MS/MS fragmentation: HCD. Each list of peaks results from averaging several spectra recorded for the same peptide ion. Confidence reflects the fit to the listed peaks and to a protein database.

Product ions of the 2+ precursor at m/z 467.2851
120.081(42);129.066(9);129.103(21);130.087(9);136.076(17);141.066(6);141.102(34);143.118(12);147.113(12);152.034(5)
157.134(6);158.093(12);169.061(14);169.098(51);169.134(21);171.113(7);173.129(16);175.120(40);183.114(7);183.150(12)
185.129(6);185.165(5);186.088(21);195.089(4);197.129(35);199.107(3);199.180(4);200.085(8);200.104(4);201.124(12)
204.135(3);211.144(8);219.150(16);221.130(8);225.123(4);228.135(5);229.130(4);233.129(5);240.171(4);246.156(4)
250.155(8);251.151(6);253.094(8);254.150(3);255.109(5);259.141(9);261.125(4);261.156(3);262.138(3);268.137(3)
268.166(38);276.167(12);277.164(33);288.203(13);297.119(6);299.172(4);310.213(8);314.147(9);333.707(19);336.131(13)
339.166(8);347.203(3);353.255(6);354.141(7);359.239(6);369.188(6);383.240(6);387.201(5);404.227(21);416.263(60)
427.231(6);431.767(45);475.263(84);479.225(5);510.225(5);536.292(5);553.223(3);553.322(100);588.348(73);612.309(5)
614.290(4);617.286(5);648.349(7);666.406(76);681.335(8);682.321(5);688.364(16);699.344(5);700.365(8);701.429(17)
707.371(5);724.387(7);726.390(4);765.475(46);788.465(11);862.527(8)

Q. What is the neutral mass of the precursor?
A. It is 932.556 Da, since (m/z − 1.00728) × 2 gives that value.

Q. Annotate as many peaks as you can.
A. y(1) +R at 175.120, y(2) +A at 246.156, y(3) +I at 359.239, y(4) +G at 416.263, y(5) +H at 553.322, y(5)(2+) at 277.164, y(6) +I at 666.406, y(6)(2+) at 333.707, y(7) +V at 765.475, y(7)(2+) at 383.240, y(8) +P at 862.527, y(8)(2+) at 431.767, b(2) +AP at 169.098, b(3) +V at 268.166, y(1)-17 at 158.093, y(2)-17 at 229.130, y(5)-17 at 536.292, b(3)-18 at 250.155, a(2) at 141.102, a(3) at 240.171, GI-28 internal at 143.118, IA-28 internal at 157.134, PV-28 internal at 169.134, GI internal at 171.113, IA internal at 185.129, HG internal at 195.089, PV internal at 197.129, IH internal at 251.151, PVI internal at 310.213

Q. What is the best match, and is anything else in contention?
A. APVIHGIAR
Confidence in the match: 0.99